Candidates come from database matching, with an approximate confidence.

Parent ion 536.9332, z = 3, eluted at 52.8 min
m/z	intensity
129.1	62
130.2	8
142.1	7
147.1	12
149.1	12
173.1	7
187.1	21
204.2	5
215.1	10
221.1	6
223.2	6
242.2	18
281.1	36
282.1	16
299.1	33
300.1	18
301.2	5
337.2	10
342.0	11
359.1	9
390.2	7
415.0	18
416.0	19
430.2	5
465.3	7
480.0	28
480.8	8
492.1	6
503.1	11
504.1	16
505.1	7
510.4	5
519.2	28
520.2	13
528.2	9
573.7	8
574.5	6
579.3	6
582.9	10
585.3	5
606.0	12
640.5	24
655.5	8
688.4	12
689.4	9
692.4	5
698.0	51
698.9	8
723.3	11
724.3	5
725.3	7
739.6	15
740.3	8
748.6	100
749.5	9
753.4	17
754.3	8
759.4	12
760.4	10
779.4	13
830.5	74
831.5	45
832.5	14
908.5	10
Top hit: ITDDQQESLNKW[+3.9949]K, 90%
Monoisotopic mass: 1607.7791 Da; Protein match: Lupus La protein homolog (Ssb, P32067); Protein positions: 317-329; Species: Mus musculus
Labelled peaks: 129.1 (y1-H2O); 147.1 (y1); 187.1 (a2); 215.1 (b2); 337.2 (y2); 390.2 (y6++); 416.0 (b7++); 465.3 (y3); 519.2 (y8++); 579.3 (y4); 582.9 (y9++); 640.5 (y10++); 692.4 (y5); 698.0 (y11++); 748.6 (y12++); 779.4 (y6); 830.5 (b7); 831.5 (b7 iso1); 908.5 (y7)

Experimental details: The sample was obtained from Mus musculus. Conditions of this sample: material: foetal testis; time: embryonic day 16.5; genotype: wild type; treatment: benzonase; extract: anti-HA immunoprecipitation. Proteolysis: trypsin. Mass spectrometer Orbitrap Fusion Lumos, fragmentation HCD. The fragment scans are low resolution (about ±0.5 m/z).